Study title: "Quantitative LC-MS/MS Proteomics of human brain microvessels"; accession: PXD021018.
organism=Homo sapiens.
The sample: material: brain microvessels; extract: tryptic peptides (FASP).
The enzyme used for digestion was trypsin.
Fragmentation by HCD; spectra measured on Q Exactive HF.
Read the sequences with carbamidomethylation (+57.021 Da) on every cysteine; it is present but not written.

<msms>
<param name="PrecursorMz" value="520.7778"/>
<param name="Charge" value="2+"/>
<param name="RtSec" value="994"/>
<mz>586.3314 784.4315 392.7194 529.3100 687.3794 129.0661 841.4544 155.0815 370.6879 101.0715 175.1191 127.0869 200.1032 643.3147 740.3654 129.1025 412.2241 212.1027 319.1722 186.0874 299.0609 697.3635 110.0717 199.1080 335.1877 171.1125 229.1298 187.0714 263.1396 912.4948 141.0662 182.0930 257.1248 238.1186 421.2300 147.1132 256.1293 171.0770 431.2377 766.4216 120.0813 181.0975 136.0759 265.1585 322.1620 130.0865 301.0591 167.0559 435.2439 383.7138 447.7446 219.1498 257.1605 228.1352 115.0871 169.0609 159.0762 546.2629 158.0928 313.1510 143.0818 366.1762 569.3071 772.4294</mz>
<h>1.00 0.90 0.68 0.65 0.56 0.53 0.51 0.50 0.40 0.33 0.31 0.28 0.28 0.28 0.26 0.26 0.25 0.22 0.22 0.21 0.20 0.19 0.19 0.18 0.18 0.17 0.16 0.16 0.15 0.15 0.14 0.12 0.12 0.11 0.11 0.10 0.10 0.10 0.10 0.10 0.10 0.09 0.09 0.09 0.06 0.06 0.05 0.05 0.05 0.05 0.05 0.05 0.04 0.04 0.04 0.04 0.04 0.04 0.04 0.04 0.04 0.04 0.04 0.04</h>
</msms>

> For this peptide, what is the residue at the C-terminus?
R (arginine).

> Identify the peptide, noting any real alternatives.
{"GAAGPTGPIGSR": 0.99}

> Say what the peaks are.
101.0715 (a(2)) | 115.0871 (int(AA-CO)) | 127.0869 (int(GP-CO)) | 129.0661 (b(2)) | 141.0662 (int(TG-H2O)) | 143.0818 (int(AA)) | 155.0815 (int(GP)) | 158.0928 (y(1)-NH3) | 159.0762 (int(TG)) | 171.1125 (int(IG)) | 175.1191 (y(1)) | 181.0975 (int(PT-H2O)) | 182.0930 (b(3)-H2O) | 199.1080 (int(PT)) | 200.1032 (b(3)) | 229.1298 (a(4)) | 238.1186 (int(GPT-H2O)) | 256.1293 (int(GPT)) | 257.1248 (b(4)) | 313.1510 (int(GPTG)) | 319.1722 (y(3)) | 335.1877 (y(7)-H2O^2+) | 383.7138 (y(8)-H2O^2+) | 392.7194 (y(8)^2+) | 412.2241 (y(9)-H2O^2+) | 421.2300 (y(9)^2+) | 447.7446 (y(10)-H2O^2+) | 529.3100 (y(5)) | 569.3071 (y(6)-NH3) | 586.3314 (y(6)) | 687.3794 (y(7)) | 766.4216 (y(8)-H2O) | 784.4315 (y(8)) | 841.4544 (y(9)) | 912.4948 (y(10))

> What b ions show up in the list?
b2, b3 and b4.

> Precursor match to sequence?
Compared with the calculated m/z (520.7778), the error amounts to 0.0 ppm.